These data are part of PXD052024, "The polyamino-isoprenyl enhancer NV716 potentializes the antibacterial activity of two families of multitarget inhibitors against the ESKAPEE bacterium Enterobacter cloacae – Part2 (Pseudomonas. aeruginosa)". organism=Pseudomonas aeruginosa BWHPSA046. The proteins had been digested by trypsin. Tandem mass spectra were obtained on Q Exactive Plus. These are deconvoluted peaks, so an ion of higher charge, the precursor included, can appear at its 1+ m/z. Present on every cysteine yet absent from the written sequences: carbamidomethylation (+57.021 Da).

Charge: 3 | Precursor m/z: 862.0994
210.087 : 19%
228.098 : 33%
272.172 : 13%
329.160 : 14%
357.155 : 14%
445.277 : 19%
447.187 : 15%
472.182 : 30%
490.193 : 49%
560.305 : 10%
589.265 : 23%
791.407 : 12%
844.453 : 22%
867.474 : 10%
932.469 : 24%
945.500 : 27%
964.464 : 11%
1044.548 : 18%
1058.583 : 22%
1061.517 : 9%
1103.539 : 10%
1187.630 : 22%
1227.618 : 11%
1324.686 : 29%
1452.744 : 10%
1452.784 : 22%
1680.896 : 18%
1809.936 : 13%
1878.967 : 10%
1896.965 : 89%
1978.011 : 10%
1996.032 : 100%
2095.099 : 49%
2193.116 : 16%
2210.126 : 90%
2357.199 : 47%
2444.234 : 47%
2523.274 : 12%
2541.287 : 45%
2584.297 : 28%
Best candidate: [+43.0058]-PSFDVVSELDKHELTNAVDNAIK
ID confidence: 0.70
Observed mass: 2583.276 Da
Peak assignments: 445.277: y(4)+; 560.305: y(5)+; 844.453: y(8)+; 945.500: y(9)+; 1058.583: y(10)+; 1187.630: y(11)+; 1324.686: y(12)+; 1452.784: y(13)+; 1680.896: y(15)+; 1809.936: y(16)+; 1896.965: y(17)+; 1996.032: y(18)+; 2095.099: y(19)+; 2210.126: y(20)+; 2357.199: y(21)+; 2444.234: y(22)+; 228.098: b(2)+; 490.193: b(4)+; 589.265: b(5)+; 1878.967: y(17)-H2O+; 1978.011: y(18)-H2O+; 2193.116: y(20)-NH3+; 210.087: b(2)-H2O+; 357.155: b(3)-H2O+; 472.182: b(4)-H2O+; 1061.517: b(19)-H2O++; 2584.297: prec+